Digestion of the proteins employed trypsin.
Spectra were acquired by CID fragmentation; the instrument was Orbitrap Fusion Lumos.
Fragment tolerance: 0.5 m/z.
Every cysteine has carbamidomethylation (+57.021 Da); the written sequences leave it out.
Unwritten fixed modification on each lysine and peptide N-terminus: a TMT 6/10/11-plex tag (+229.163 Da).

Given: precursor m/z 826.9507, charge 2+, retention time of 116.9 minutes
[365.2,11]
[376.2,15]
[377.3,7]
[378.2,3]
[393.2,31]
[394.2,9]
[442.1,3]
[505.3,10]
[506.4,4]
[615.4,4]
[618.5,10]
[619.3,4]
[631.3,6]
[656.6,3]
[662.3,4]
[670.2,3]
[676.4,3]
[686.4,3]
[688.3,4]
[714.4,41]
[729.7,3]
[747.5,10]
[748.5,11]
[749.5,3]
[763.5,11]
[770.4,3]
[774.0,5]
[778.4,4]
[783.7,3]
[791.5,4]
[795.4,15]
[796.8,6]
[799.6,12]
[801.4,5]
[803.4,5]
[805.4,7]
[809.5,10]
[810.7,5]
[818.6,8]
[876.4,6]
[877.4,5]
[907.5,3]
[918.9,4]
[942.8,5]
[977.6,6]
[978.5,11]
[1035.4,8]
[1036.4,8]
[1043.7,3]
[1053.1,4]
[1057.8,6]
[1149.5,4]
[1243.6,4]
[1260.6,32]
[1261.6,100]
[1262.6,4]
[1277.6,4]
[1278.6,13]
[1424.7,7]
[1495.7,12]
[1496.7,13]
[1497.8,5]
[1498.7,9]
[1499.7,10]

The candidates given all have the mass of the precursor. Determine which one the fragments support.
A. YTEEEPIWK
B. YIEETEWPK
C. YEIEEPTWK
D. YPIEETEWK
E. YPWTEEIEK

Pick E, YPWTEEIEK. Totals of matched b and y ions: 6 for A, 6 for B, 5 for C, 5 for D and 12 for E.

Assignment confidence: near certain, 99%
Peak assignments: 1260.6 y8; 393.2 b1; 376.2 y1; 365.2 a1 or y4-H2O++; 505.3 y2; 747.5 y4; 618.5 y3; 394.2 b1 iso1; 1035.4 b6; 977.6 y6; 876.4 y5; 506.4 y2 iso1; 1277.6 b8; 619.3 y3 iso1; 1243.6 y8-NH3; 676.4 b3